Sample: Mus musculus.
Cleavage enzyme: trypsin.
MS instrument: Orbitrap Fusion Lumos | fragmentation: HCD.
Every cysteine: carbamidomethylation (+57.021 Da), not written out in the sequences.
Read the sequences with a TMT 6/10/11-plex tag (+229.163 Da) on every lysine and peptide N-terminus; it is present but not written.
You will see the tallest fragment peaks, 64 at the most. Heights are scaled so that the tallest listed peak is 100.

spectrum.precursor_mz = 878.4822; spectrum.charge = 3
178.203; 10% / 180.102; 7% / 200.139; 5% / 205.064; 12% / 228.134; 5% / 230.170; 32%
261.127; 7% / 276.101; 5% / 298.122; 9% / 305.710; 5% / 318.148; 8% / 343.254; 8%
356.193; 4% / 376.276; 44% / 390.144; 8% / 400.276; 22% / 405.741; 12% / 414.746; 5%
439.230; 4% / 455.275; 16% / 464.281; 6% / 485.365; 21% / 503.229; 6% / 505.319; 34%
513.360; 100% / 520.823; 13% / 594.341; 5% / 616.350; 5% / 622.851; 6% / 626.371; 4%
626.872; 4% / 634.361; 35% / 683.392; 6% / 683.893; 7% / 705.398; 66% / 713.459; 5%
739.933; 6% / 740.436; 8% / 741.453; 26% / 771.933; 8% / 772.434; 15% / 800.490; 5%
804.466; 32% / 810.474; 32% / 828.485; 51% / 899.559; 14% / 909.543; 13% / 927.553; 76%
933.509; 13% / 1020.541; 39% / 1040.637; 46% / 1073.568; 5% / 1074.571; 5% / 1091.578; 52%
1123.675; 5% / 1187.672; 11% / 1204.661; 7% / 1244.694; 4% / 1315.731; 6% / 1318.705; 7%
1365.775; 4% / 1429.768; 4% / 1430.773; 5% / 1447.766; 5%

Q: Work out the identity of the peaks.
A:
- 200.139: NI-CO internal
- 205.064: M(ox)G internal
- 228.134: NI internal
- 230.170: intact tag
- 261.127: LM(ox) internal
- 276.101: M(ox)GA internal
- 318.148: MSV internal
- 343.254: b1+
- 356.193: GANI internal
- 376.276: y1+
- 390.144: M(ox)GAN internal
- 400.276: b2+
- 485.365: a3+
- 505.319: y2+
- 513.360: b3+
- 616.350: y3-H2O+
- 634.361: y3+
- 705.398: y4+
- 713.459: a5+
- 741.453: b5+
- 800.490: a6+
- 804.466: y5+
- 810.474: b6-H2O+
- 828.485: b6+
- 899.559: a7+
- 909.543: b7-H2O+
- 927.553: b7+
- 933.509: y6+
- 1020.541: y7+
- 1040.637: b8+
- 1073.568: y8-H2O+
- 1074.571: y8-H2O+ M+1
- 1091.578: y8+
- 1123.675: b9-CH4SO+
- 1187.672: b9+
- 1204.661: y9+
- 1244.694: b10+
- 1315.731: b11+
- 1318.705: y10+
- 1365.775: b12-CH4SO+
- 1429.768: b12+
- 1430.773: b12+ M+1

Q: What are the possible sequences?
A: LGIPMSVLM(ox)GANIASEVAEEK
Probability: 0.99

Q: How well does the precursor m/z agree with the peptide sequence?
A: +1.0 ppm, based on a calculated m/z of 878.4813.